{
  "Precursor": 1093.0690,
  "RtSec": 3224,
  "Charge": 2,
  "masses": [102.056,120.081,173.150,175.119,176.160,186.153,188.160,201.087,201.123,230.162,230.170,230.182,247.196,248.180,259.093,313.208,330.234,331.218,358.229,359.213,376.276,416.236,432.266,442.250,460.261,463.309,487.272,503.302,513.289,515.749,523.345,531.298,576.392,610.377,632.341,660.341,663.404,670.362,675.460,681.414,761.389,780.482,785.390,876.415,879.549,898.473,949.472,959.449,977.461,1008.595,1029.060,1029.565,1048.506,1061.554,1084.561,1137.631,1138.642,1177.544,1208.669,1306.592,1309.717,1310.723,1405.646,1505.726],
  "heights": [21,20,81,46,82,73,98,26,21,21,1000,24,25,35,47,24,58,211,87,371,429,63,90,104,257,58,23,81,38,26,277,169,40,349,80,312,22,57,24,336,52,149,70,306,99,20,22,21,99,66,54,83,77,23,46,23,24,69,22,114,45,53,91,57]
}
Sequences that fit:
#1 (tmt)-ETAETDTAEQ(deam)VVASFK(tmt) 0.99
Chemical formula: C89[13C]8H155N19[15N]2O35
Theoretical neutral mass: 2184.1204 Da
Precursor error: +1.4 ppm
Backbone bonds with an ion: 15 of 15
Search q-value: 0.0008
Organism: Mus musculus
Order taken from the database: none
Annotation: 376.276 [y1 +K(tmt)]; 523.345 [y2 +F]; 610.377 [y3 +S]; 681.414 [y4 +A]; 780.482 [y5 +V]; 879.549 [y6 +V]; 1008.595 [y7 +Q(deam)]; 1137.631 [y8 +E]; 1208.669 [y9 +A]; 1309.717 [y10 +T]; 359.213 [b1 +(tmt)-E]; 460.261 [b2 +T]; 531.298 [b3 +A]; 660.341 [b4 +E]; 761.389 [b5 +T]; 876.415 [b6 +D]; 977.461 [b7 +T]; 1048.506 [b8 +A]; 1177.544 [b9 +E]; 1306.592 [b10 +Q(deam)]; 1405.646 [b11 +V]; 663.404 [y4-H2O]; 442.250 [b2-H2O]; 513.289 [b3-H2O]; 959.449 [b7-H2O]; 331.218 [a1]; 432.266 [a2]; 503.302 [a3]; 632.341 [a4]; 949.472 [a7]; 1084.561 [p-NH3^2+]; 201.087 [int AE]; 259.093 [int EQ(deam)]; 102.056 [immonium E]; 120.081 [immonium F]; 230.170 [intact tag]; 1138.642 [y8 iso1]; 1310.723 [y10 iso1]

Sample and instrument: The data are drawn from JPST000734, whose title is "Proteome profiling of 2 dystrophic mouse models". Sample from Mus musculus. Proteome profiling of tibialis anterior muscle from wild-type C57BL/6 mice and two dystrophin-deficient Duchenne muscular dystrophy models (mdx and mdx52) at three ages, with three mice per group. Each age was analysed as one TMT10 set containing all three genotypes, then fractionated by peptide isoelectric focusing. Sample conditions: strain: C57BL/6 background; material: tibialis anterior muscle; health: mixed: healthy and Duchenne muscular dystrophy models; time: 80 weeks of age; multiplexed genotypes: wild type, mdx, mdx52 (3 mice each); fraction: IEF fraction 10. Enzyme: trypsin. MS/MS on Q Exactive, fragmentation by HCD.